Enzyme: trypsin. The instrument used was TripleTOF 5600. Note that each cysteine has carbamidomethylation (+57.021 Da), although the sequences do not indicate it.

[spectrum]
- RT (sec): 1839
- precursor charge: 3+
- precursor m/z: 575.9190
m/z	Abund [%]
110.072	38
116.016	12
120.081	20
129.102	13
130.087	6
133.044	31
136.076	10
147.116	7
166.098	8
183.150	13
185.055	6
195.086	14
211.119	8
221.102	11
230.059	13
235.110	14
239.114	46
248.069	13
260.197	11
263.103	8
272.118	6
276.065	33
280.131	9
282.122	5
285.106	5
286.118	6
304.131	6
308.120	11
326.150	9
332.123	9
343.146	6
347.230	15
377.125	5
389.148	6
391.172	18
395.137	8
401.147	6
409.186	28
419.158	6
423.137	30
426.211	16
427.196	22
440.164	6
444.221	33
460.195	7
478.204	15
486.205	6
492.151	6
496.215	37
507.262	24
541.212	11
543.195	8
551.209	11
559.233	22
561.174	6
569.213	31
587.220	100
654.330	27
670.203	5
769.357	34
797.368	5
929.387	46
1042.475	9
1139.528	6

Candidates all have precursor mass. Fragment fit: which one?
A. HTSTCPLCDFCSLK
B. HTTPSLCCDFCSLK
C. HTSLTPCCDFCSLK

A, that is, HTSTCPLCDFCSLK.

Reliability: 99%
Explained peaks: 110.072 Imm-H, 120.081 Imm-F, 129.102 y1-H2O, 130.087 y1-NH3, 133.044 Imm-C(cam), 211.119 a2, 221.102 b2-H2O, 230.059 int(CS-H2O), 235.110 int(DF-CO), 239.114 b2, 248.069 int(CS), 260.197 y2, 263.103 int(DF), 276.065 int(CD), 285.106 b5-H2O(2+), 326.150 b3, 347.230 y3, 389.148 int(LCD), 395.137 int(FCS), 409.186 b4-H2O, 423.137 int(CDF), 427.196 b4, 486.205 int(PLCD), 507.262 y4, 559.233 a5, 569.213 b5-H2O, 587.220 b5, 654.330 y5, 769.357 y6, 797.368 b7, 929.387 y7, 1042.475 y8, 1139.528 y9